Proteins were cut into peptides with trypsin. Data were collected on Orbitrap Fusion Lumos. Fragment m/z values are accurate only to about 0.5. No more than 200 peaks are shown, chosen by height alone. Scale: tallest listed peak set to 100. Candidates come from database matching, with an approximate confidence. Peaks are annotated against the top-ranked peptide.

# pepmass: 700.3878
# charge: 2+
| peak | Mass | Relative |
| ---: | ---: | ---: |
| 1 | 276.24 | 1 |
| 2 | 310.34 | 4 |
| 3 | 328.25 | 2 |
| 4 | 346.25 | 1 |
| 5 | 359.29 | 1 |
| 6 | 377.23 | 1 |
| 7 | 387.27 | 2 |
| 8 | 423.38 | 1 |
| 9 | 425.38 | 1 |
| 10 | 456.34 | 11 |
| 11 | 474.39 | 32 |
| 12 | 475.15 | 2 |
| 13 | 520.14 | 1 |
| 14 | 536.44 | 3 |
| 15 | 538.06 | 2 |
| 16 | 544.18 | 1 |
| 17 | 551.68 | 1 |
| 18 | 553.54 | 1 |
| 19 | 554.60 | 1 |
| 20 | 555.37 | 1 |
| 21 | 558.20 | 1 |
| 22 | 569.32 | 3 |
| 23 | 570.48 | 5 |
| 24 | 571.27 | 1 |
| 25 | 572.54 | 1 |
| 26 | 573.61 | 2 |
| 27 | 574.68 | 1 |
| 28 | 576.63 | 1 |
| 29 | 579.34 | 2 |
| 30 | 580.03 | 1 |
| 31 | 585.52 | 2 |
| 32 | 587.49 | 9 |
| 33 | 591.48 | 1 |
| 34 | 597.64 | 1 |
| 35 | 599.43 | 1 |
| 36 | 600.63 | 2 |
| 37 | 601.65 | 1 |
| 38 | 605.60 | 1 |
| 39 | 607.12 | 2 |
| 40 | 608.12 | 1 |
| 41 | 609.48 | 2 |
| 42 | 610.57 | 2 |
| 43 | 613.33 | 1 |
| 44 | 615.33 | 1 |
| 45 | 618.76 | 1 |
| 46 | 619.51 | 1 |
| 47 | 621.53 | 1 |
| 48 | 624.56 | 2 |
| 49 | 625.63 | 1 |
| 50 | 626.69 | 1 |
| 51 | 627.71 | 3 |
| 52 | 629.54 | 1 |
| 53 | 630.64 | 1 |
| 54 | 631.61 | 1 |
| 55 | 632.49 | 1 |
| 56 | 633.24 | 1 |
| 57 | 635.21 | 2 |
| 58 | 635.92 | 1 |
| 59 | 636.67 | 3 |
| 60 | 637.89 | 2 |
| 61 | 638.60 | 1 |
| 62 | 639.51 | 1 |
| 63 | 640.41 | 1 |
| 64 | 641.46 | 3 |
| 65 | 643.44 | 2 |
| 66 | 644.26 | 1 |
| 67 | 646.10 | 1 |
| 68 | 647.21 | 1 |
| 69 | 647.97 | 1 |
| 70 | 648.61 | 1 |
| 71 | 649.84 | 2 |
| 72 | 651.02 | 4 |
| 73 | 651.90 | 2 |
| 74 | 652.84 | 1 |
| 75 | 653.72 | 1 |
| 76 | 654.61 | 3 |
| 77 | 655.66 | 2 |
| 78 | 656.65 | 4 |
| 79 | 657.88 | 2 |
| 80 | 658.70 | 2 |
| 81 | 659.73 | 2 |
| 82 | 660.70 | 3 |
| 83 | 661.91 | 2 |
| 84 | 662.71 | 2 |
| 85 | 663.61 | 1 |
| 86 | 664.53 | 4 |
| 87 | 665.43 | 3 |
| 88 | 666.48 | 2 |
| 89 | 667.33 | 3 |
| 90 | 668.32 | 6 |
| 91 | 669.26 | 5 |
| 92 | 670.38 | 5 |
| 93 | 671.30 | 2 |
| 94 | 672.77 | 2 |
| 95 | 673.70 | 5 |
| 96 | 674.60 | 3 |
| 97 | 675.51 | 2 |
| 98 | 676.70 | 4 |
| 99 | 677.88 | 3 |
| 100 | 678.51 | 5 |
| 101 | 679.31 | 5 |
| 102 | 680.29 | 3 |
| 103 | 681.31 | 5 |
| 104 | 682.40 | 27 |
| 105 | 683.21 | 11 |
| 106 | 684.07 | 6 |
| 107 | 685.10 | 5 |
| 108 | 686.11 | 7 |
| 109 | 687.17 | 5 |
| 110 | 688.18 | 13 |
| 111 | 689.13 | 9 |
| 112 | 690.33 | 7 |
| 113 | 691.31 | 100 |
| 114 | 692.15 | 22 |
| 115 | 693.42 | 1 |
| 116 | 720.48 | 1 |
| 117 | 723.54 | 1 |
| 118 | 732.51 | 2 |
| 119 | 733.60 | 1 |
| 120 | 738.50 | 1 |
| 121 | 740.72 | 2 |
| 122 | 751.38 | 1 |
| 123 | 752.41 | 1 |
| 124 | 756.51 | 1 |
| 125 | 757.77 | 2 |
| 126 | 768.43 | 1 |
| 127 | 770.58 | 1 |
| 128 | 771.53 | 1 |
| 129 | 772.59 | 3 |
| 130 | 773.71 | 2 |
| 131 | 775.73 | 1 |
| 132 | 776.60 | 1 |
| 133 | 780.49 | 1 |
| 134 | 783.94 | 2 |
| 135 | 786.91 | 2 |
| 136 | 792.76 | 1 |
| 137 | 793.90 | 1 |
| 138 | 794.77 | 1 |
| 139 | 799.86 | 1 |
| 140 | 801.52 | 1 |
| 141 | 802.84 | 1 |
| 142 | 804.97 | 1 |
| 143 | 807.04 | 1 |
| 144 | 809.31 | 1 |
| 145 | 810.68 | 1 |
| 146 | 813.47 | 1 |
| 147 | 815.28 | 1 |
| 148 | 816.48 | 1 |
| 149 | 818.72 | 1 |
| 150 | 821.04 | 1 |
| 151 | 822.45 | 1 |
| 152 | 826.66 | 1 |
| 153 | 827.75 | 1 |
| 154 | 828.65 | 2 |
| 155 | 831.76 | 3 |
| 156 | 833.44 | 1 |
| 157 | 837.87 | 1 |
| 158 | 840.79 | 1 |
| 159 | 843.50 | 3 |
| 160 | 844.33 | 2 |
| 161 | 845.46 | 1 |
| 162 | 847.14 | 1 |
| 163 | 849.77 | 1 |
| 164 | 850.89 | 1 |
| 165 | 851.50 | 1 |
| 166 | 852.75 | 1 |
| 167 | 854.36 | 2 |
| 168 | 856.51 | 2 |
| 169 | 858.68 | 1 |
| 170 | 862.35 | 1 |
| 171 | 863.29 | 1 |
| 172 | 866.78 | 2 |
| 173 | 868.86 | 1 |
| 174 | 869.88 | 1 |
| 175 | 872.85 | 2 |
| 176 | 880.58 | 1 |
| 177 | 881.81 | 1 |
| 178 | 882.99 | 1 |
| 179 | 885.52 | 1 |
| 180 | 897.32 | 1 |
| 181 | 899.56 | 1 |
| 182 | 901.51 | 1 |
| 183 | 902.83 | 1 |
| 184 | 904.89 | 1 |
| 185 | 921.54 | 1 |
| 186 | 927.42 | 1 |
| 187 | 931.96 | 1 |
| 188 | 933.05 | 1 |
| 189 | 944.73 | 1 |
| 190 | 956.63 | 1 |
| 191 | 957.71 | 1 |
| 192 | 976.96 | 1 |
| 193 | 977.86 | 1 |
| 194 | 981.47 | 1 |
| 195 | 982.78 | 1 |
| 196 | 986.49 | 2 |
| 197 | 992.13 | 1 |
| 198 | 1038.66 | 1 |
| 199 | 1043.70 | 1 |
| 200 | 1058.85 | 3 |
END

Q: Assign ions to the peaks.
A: 456.34 y4; 569.32 y5 +L; 668.32 y6 +V; 585.52 b6; 732.51 b7 +F; 691.31 precursor-H2O++; 733.60 b7 13C

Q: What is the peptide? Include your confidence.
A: LSAVVDFVLSGHR (0.85)

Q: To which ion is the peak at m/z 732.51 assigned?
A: m/z 732.51 is labelled b7, which refers to the first 7 residues (LSAVVDF), charge 1+.

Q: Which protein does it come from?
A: Ribonuclease (SELMODRAFT_165776, D8QXD4), residues 559 to 571 (other genes whose proteins hold it: 1).